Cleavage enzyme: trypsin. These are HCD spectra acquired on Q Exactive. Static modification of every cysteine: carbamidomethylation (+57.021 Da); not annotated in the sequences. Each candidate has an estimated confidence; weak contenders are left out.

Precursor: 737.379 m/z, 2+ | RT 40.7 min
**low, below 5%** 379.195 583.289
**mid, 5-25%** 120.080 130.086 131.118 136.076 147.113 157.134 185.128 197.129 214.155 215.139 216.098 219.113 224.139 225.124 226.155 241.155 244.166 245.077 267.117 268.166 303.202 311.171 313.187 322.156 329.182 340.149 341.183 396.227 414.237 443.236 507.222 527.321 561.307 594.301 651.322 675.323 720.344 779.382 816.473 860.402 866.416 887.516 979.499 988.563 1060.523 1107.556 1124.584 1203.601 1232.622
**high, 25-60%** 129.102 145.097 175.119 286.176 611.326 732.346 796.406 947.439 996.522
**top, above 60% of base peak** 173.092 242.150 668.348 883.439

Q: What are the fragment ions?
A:
* 175.119 = y(1)+ +R
* 322.156 = y(2)+ +M(+15.99)
* 675.323 = y(6)+
* 732.346 = y(7)+ +G
* 860.402 = y(8)+ +Q
* 947.439 = y(9)+ +S
* 1060.523 = y(10)+ +L
* 173.092 = b(2)+ +TA
* 286.176 = b(3)+ +L
* 414.237 = b(4)+ +Q
* 527.321 = b(5)+ +L
* 443.236 = y(4)-CH4SO+
* 611.326 = y(6)-CH4SO+
* 668.348 = y(7)-CH4SO+
* 796.406 = y(8)-CH4SO+
* 883.439 = y(9)-CH4SO+
* 996.522 = y(10)-CH4SO+
* 1124.584 = y(11)-CH4SO+
* 268.166 = b(3)-H2O+
* 396.227 = b(4)-H2O+
* 145.097 = a(2)+
* 311.171 = internal QLS-H2O
* 313.187 = internal ALQ
* 329.182 = internal QLS

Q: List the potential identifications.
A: TALQLSQGPAGQM(+15.99)R [99%]

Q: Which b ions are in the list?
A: b2, b3, b4 and b5.

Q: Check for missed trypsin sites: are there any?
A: Missed sites: 0.